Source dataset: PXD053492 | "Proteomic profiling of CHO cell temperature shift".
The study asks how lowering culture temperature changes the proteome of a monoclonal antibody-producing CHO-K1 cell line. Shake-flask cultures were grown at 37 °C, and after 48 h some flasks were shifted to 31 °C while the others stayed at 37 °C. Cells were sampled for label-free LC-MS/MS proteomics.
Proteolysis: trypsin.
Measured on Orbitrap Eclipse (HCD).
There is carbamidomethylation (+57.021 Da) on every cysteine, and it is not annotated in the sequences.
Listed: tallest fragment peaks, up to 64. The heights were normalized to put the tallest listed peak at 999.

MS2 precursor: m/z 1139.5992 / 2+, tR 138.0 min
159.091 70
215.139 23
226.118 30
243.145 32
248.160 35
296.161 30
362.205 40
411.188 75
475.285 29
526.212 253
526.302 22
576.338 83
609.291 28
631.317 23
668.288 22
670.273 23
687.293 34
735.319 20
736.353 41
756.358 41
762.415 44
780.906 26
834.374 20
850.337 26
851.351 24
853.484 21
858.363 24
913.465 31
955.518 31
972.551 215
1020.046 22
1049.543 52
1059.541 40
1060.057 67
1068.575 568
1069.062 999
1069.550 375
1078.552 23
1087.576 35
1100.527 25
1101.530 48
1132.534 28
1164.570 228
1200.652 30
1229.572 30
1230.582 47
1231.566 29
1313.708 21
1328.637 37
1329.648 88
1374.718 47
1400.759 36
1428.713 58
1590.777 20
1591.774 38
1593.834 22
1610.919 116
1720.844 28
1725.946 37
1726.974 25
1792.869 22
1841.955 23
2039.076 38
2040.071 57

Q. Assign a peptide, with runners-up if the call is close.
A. AAPPTDDPLSLLDPLWTLNKT (confidence 0.99)

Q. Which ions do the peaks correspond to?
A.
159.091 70 immonium W
215.139 23 internal TL
226.118 30 ?
243.145 32 internal NK
248.160 35 y2
296.161 30 internal PPT
362.205 40 y3
411.188 75 internal PPTD
475.285 29 y4
526.212 253 internal PPTDD
526.302 22 ?
576.338 83 y5
609.291 28 ?
631.317 23 ?
668.288 22 b7
670.273 23 ?
687.293 34 ?
735.319 20 ?
736.353 41 ?
756.358 41 ?
762.415 44 y6
780.906 26 ?
834.374 20 ?
850.337 26 ?
851.351 24 ?
853.484 21 ?
858.363 24 ?
913.465 31 ?
955.518 31 y8-NH3
972.551 215 y8
1020.046 22 y18^2
1049.543 52 ?
1059.541 40 ?
1060.057 67 y19-NH3^2
1068.575 568 y19^2
1069.062 999 ?
1069.550 375 y9-H2O
1078.552 23 b11
1087.576 35 y9
1100.527 25 ?
1101.530 48 ?
1132.534 28 ?
1164.570 228 ?
1200.652 30 y10
1229.572 30 ?
1230.582 47 ?
1231.566 29 ?
1313.708 21 ?
1328.637 37 ?
1329.648 88 ?
1374.718 47 ?
1400.759 36 y12
1428.713 58 ?
1590.777 20 ?
1591.774 38 ?
1593.834 22 ?
1610.919 116 y14
1720.844 28 ?
1725.946 37 y15
1726.974 25 ?
1792.869 22 ?
1841.955 23 ?
2039.076 38 y18
2040.071 57 y18 M+1

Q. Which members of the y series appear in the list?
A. y2, y3, y4, y5, y6, y8, y9, y10, y12, y14, y15, y18 and y19.